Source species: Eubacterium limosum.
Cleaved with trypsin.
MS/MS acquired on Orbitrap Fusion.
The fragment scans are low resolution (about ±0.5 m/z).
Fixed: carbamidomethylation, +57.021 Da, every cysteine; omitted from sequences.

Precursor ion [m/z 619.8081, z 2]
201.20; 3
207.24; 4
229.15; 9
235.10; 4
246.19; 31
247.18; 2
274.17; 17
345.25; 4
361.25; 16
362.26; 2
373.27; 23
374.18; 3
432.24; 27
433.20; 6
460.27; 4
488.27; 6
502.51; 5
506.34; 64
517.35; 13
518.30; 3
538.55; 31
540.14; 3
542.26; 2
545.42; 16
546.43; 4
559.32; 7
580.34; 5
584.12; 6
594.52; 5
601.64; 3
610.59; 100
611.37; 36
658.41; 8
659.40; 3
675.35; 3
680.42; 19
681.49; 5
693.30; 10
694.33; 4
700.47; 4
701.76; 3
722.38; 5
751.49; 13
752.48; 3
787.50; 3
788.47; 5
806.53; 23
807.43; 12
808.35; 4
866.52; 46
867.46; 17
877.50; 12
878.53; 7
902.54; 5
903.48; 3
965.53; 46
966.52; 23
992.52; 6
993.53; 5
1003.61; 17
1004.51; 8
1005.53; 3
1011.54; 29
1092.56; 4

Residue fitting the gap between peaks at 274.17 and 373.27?
The separation is 99.10, consistent with valine (V) at residue mass 99.07.

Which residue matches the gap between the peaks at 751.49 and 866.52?
With a residue mass of 115.03, aspartate (D) matches the gap of 115.03.

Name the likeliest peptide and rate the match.
CLVDAYGDVVK
Confidence: very high, 99%
Other contenders: nothing close

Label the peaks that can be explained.
610.59 parent-18^2; 965.53 y9; 866.52 y8; 246.19 y2 or a2; 373.27 b3; 966.52 y9 iso1; 680.42 y6; 274.17 b2; 867.46 y8 iso1; 751.49 y7; 517.35 y5; 229.15 y2-17; 559.32 b5; 488.27 b4; 993.53 b9; 681.49 y6 iso1; 722.38 b6; 1092.56 b10; 518.30 y5 iso1; 752.48 y7 iso1; 374.18 b3 iso1

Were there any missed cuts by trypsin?
No site was missed.

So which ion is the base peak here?
m/z 610.59, ion parent-18^2, the whole peptide after loss of water.

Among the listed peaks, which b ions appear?
b2, b3, b4, b5, b6, b9 and b10.

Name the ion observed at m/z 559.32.
You are looking at b5 at m/z 559.32, which corresponds to the first 5 residues (CLVDA), charge 1+.